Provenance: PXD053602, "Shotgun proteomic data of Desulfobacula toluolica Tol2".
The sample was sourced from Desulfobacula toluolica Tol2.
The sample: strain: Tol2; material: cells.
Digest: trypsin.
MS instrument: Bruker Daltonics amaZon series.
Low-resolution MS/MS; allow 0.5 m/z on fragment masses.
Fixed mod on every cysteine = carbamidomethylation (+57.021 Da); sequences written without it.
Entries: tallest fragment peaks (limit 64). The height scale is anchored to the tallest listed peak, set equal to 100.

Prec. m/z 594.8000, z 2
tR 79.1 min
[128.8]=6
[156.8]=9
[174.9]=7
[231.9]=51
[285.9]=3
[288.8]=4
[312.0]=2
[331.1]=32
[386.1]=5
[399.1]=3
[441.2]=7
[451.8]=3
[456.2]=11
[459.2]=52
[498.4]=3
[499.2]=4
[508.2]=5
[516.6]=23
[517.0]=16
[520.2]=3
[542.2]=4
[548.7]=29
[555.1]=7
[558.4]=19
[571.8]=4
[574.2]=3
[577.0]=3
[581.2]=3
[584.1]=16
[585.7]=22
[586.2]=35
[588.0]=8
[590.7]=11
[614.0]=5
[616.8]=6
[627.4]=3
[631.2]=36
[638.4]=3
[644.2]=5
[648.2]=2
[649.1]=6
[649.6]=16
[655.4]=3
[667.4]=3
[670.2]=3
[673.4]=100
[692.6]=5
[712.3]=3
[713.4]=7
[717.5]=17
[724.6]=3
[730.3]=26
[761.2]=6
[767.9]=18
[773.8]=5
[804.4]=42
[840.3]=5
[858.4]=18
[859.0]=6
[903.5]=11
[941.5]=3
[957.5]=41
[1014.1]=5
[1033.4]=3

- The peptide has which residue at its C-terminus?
  It is arginine (R).

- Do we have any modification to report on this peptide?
  No, none.

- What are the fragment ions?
  y2 +GR = 231.9, y3 +V = 331.1, y4 +Q = 459.2, y5 +V = 558.4, y6 +D = 673.4, y7 +M = 804.4, y8 +V = 903.5, y9(2+) +E = 517.0, b6 = 631.2, b7 +V = 730.3, b8 +Q = 858.4, b9 +V = 957.5, y4-H2O = 441.2, y6-H2O = 655.4, b7-H2O = 712.3, b8-H2O = 840.3, prec-H2O(2+) = 586.2

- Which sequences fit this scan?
    GVEVMDVQVGR (prob. 99%)

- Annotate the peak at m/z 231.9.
  The signal at m/z 231.9 corresponds to y2, namely the last 2 residues (GR), charge 1+.

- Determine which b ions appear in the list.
  b6, b7, b8 and b9.

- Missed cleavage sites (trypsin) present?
  No.